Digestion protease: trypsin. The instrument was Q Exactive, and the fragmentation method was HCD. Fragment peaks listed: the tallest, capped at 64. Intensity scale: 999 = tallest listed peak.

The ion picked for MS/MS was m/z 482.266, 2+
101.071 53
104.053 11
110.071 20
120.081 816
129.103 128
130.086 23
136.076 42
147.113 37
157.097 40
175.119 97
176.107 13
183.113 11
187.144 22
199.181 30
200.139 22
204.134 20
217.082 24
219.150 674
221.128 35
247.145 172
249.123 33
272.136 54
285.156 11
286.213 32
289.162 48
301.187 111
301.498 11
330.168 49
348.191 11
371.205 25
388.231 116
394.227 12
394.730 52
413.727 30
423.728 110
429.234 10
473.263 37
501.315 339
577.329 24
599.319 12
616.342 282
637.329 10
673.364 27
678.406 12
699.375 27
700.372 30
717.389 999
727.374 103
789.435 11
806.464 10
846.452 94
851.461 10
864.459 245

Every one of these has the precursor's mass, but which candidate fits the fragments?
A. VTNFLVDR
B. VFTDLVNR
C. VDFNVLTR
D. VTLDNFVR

B. Matched ions (b and y): 2 for A, 9 for B, 2 for C and 3 for D.

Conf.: confident
What each peak is: 120.081 [immonium F] | 175.119 [y1] | 217.082 [int. TD] | 219.150 [a2] | 221.128 [int. FT-28] | 247.145 [b2] | 249.123 [int. FT] | 272.136 [y2-17] | 289.162 [y2] | 330.168 [int. TDL] | 348.191 [b3] | 371.205 [y3-17] | 388.231 [y3] | 423.728 [y7-18^2] | 429.234 [int. TDLV] | 473.263 [p-18^2] | 501.315 [y4] | 599.319 [y5-17] | 616.342 [y5] | 699.375 [y6-18] | 717.389 [y6] | 846.452 [y7-18] | 864.459 [y7]